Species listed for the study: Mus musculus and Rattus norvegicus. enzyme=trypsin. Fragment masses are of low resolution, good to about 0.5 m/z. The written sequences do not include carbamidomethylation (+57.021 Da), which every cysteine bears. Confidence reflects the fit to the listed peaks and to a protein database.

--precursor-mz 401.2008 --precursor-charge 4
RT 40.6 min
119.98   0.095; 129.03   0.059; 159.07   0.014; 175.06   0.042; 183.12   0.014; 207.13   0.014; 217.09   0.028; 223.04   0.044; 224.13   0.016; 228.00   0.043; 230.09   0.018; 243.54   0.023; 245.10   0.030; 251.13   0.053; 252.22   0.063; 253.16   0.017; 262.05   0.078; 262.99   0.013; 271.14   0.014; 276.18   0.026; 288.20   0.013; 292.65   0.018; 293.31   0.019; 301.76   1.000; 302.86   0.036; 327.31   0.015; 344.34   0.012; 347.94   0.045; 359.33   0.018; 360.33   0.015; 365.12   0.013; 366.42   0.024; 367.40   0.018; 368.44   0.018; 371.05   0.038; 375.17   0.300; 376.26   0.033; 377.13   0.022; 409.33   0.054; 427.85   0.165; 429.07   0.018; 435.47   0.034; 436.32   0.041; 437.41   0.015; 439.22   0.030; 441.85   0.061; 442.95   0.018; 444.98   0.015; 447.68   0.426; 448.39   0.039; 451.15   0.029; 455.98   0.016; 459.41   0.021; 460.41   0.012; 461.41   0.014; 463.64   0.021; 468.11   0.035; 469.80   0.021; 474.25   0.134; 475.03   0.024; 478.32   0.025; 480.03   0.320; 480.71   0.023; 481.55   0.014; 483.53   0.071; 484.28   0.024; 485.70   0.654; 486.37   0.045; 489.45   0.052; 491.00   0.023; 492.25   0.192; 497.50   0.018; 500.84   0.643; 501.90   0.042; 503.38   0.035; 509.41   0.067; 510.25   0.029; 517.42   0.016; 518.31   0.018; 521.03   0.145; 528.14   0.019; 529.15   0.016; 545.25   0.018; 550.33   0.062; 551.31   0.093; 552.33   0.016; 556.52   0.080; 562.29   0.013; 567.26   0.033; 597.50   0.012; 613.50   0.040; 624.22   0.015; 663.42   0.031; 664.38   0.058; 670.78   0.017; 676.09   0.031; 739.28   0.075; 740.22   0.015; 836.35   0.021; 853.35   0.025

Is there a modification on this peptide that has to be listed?
The answer is no.

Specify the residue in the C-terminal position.
Arginine (R).

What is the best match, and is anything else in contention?
FNDNAWHDVKVTR 99%

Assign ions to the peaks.
m/z 119.98: immonium F
m/z 175.06: y1
m/z 262.05: b2
m/z 276.18: y2
m/z 301.76: y5 2+
m/z 375.17: y3
m/z 376.26: y3 isotope
m/z 427.85: y7 2+
m/z 447.68: y11 3+
m/z 474.25: b4-NH3
m/z 485.70: y12 3+
m/z 500.84: b8 2+
m/z 503.38: y4
m/z 521.03: y8 2+
m/z 556.52: y9 2+
m/z 613.50: y10 2+